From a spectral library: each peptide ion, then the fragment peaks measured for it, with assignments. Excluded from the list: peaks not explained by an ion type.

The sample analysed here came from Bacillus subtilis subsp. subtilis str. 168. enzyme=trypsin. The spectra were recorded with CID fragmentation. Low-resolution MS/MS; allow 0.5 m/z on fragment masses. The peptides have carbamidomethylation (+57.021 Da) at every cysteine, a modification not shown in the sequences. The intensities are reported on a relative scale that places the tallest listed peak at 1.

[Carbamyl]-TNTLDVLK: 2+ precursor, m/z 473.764
[260.20,0.050] y2
[359.23,0.051] y3
[360.14,0.052] b3
[445.26,0.022] a4
[455.24,0.091] b4-18
[464.81,1.000] precursor-18^2+
[587.36,0.087] y5
[687.47,0.024] b6
[688.55,0.053] y6
[800.58,0.036] b7
[802.58,0.084] y7
Match confidence: 90%

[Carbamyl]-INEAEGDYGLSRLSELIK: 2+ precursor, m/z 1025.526
[373.33,0.089] y3
[583.24,0.090] b5-17
[600.31,0.123] b5
[640.02,1.000] y11^2+
[702.50,0.071] y6
[725.85,0.290] y13^2+
[790.75,0.112] y14^2+
[826.24,0.339] y15^2+
[890.70,0.098] y16^2+
[945.69,0.178] y8
[946.79,0.089] y8 iso1
[947.81,0.295] y17^2+
[975.44,0.084] b9-17
[1115.83,0.220] y10
[1116.85,0.103] y10 iso1
[1278.80,0.948] y11
[1279.80,0.449] y11 iso1
[1331.70,0.080] b12-17
[1348.62,0.121] b12
[1393.89,0.067] y12
[1450.89,0.233] y13
[1451.96,0.106] y13 iso1
[1461.85,0.087] b13
[1579.99,0.144] y14
[1660.84,0.198] b15-17
[1661.86,0.157] b15-17 iso1
[1677.78,0.122] b15
[1678.85,0.118] b15 iso1
[1773.93,0.153] b16-17
[1774.90,0.124] b16-17 iso1
[1790.95,0.200] b16
[1791.92,0.133] b16 iso1
[1886.96,0.153] b17-17
[1888.02,0.173] b17-17 iso1
[1904.13,0.121] b17
[1905.04,0.143] b17 iso1
Match confidence: 85%